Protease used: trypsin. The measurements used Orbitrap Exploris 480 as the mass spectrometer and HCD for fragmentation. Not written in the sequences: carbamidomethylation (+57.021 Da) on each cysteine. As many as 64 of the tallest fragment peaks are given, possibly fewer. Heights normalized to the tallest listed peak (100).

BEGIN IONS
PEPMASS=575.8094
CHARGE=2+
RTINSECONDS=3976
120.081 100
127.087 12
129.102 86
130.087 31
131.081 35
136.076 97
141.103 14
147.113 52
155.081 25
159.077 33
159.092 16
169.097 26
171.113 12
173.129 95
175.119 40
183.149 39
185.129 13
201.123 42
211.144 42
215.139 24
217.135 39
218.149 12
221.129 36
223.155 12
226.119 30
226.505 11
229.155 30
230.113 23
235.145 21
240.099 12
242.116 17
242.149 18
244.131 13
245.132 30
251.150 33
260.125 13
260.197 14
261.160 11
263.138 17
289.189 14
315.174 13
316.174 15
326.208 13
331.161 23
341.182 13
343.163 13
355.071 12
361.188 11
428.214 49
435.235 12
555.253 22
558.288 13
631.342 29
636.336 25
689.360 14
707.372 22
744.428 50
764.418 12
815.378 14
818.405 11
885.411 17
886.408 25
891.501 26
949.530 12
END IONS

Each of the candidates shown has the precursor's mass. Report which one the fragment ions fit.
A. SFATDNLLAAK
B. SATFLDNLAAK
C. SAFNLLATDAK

B, i.e. SATFLDNLAAK.

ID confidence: near certain, 99%
Interpreted peaks: 147.113 (y1), 218.149 (y2), 289.189 (y3), 631.342 (y6), 316.174 (y6^2+), 744.428 (y7), 891.501 (y8), 159.077 (b2), 260.125 (b3), 129.102 (y1-H2O), 130.087 (y1-NH3), 201.123 (y2-NH3), 242.116 (b3-H2O), 131.081 (a2), 343.163 (int LDN), 120.081 (imm(F))